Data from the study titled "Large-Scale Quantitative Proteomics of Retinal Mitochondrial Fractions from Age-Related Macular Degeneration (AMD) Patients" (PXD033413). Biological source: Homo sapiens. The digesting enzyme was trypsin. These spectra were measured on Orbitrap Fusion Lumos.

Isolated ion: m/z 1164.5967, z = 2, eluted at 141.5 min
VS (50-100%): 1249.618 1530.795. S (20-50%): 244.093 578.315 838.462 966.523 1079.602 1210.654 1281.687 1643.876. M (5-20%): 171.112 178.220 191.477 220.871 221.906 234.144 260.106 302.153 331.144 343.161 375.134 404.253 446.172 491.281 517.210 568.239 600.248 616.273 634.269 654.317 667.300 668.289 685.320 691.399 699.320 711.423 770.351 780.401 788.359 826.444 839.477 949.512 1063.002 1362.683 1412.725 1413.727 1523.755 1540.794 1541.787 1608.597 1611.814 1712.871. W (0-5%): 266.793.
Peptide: ENVQDVLPALPNPDDYFLLR
Match probability: 90%
Modifications: none
Mass error: -0.4 ppm
Matched intensity: 36%
Cleavages seen: 7 of 19
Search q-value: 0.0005
Stretches of unproven order: E1-N2, Q4-V6, P8-L10, P11-D14, Y16-R20
What each peak is:
ion	m/z
y5	711.423
y6	826.444
y10	1249.618
y13	1530.795
y14	1643.876
b2	244.093
b3	343.161
b6	685.320
b5-H2O	568.239
b6-H2O	667.300
b6-NH3	668.289
Looks chimeric with: VAMQDATAQMAMLQFISSGLSK (2+, m/z 1164.57): b2 171.112, y2 234.144, b3 302.153, y4 404.253, y5 491.281, y6 578.315, b6 616.273, y7 691.399, b8 788.359, y8 838.462, y9 966.523, y10 1079.602, y11 1210.654, y12 1281.687, y13 1412.725, y14 1540.794, y15 1611.814, y16 1712.871